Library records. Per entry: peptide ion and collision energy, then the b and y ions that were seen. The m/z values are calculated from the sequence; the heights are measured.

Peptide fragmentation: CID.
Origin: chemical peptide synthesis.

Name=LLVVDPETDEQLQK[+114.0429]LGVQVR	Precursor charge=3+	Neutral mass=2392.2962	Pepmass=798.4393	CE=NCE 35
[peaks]
(227.18,6) (b2)
(274.19,2) (y2)
(326.24,23) (b3)
(402.25,10) (y3)
(425.31,9) (b4)
(457.28,2) (y7^2)
(501.31,5) (y4)
(521.31,3) (y8^2)
(540.34,21) (b5)
(558.34,28) (y5)
(577.85,3) (y9^2)
(637.39,2) (b6)
(641.88,3) (y10^2)
(671.42,12) (y6)
(706.40,7) (y11^2)
(763.92,7) (y12^2)
(766.43,9) (b7)
(814.44,5) (y13^2)
(861.95,4) (b14^2)
(867.48,3) (b8)
(878.96,8) (y14^2)
(913.56,6) (y7)
(918.49,9) (b15^2)
(927.49,100) (y15^2)
(947.00,2) (b16^2)
(982.51,3) (b9)
(985.00,58) (y16^2)
(996.54,3) (b17^2)
(1034.54,66) (y17^2)
(1041.62,4) (y8)
(1084.07,68) (y18^2)
(1110.10,4) (b19^2)
(1111.55,2) (b10)
(1140.61,5) (y19^2)
(1154.70,1) (y9)
(1239.61,3) (b11)
(1352.69,2) (b12)
(1411.80,4) (y11)
(1480.75,2) (b13)

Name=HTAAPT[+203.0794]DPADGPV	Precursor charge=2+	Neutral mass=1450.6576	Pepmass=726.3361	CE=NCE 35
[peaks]
(215.14,14) (y2)
(239.11,3) (b2)
(272.16,30) (y3)
(310.15,2) (b3)
(381.19,51) (b4)
(387.19,20) (y4)
(458.22,4) (y5)
(478.24,3) (b5)
(555.28,100) (y6)
(590.76,2) (b10^2)
(619.27,7) (b11^2)
(667.80,16) (b12^2)
(670.30,30) (y7)
(782.37,19) (b6)
(897.39,66) (b7)
(994.45,4) (b8)
(1065.48,34) (b9)
(1071.48,22) (y9)
(1142.52,3) (y10)
(1180.51,60) (b10)
(1237.53,64) (b11)

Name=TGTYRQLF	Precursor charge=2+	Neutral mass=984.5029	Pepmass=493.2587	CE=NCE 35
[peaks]
(159.08,4) (b2)
(166.09,32) (y1)
(260.12,5) (b3)
(279.17,10) (y2)
(282.17,3) (y4^2)
(354.18,3) (b6^2)
(407.23,5) (y3)
(410.72,71) (b7^2)
(414.22,38) (y6^2)
(423.19,1) (b4)
(442.73,38) (y7^2)
(563.33,16) (y4)
(579.29,10) (b5)
(707.35,22) (b6)
(726.39,30) (y5)
(820.43,100) (b7)
(827.44,22) (y6)
(884.46,3) (y7)

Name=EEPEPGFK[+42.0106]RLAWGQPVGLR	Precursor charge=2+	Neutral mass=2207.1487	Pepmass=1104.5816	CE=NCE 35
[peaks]
(541.35,4) (y5)
(669.40,1) (y6)
(711.92,2) (y12^2)
(726.43,4) (y7)
(785.45,1) (y13^2)
(862.49,100) (y15^2)
(912.51,6) (y8)
(932.47,2) (b16^2)
(975.54,76) (y17^2)
(983.54,5) (y9)
(1040.06,29) (y18^2)
(1096.63,9) (y10)
(1225.62,1) (b10)
(1296.66,1) (b11)
(1482.74,2) (b12)
(1539.76,1) (b13)
(1667.82,4) (b14)

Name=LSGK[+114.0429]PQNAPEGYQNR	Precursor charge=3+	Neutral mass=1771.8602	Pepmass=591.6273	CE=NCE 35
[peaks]
(201.12,5) (b2)
(289.16,2) (y2)
(417.22,4) (y3)
(420.22,3) (b7^2)
(432.20,100) (y7^2)
(455.74,64) (b8^2)
(467.72,17) (y8^2)
(500.28,31) (b4)
(504.27,5) (b9^2)
(524.74,15) (y9^2)
(568.79,13) (b10^2)
(580.28,13) (y4)
(637.31,74) (y5)
(678.83,3) (b12^2)
(725.39,5) (b6)
(742.86,2) (b13^2)
(758.37,5) (y12^2)
(766.35,10) (y6)
(786.88,60) (y13^2)
(799.88,2) (b14^2)
(830.40,25) (y14^2)
(839.44,5) (b7)
(863.40,87) (y7)
(910.47,34) (b8)
(934.44,3) (y8)
(1048.48,2) (y9)

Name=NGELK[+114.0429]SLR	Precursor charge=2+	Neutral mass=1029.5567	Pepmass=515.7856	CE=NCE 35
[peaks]
(172.07,9) (b2)
(175.12,27) (y1)
(288.20,48) (y2)
(301.11,34) (b3)
(328.67,3) (b5^2)
(365.73,13) (y5^2)
(372.19,4) (b6^2)
(375.24,54) (y3)
(414.20,25) (b4)
(428.73,9) (b7^2)
(430.25,7) (y6^2)
(458.76,100) (y7^2)
(617.37,48) (y4)
(656.34,27) (b5)
(730.46,54) (y5)
(743.37,9) (b6)
(856.45,18) (b7)
(859.50,8) (y6)
(916.52,6) (y7)

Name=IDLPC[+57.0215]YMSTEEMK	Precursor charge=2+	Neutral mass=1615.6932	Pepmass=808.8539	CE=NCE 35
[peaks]
(342.20,3) (b3)
(407.20,1) (y3)
(536.24,2) (y4)
(599.29,1) (b5)
(637.29,4) (y5)
(638.26,100) (y10^2)
(694.80,45) (y11^2)
(724.32,12) (y6)
(762.35,5) (b6)
(855.36,9) (y7)
(893.39,4) (b7)
(1018.42,8) (y8)
(1178.45,5) (y9)
(1210.51,2) (b10)
(1275.51,40) (y10)
(1339.55,2) (b11)
(1388.59,2) (y11)
(1470.59,2) (b12)